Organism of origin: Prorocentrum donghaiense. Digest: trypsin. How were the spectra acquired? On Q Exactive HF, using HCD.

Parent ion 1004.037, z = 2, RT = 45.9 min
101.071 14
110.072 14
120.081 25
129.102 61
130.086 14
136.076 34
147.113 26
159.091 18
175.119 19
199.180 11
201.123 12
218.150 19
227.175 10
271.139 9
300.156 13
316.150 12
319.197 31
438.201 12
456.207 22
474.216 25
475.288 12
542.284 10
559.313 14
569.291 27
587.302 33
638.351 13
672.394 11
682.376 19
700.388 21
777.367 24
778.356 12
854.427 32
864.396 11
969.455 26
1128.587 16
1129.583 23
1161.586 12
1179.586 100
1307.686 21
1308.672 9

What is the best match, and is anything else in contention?
TGLSDLLKPLN[+0.9840]SEYGVTAK
Certainty: 0.98

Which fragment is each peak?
{"1179.586": "y11", "129.102": "y1-18", "136.076": "imm(Y)", "587.302": "b6", "854.427": "y8", "319.197": "y3", "569.291": "b6-18", "147.113": "y1", "969.455": "y9", "474.216": "b5", "456.207": "b5-18", "700.388": "b7", "1307.686": "y12", "218.150": "y2", "682.376": "b7-18", "130.086": "y1-17", "638.351": "y6", "316.150": "internal LSD", "201.123": "y2-17", "1161.586": "y11-18", "475.288": "y5", "199.180": "internal LL-28", "672.394": "a7", "227.175": "internal LL"}

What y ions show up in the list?
y1, y2, y3, y5, y6, y8, y9, y11 and y12.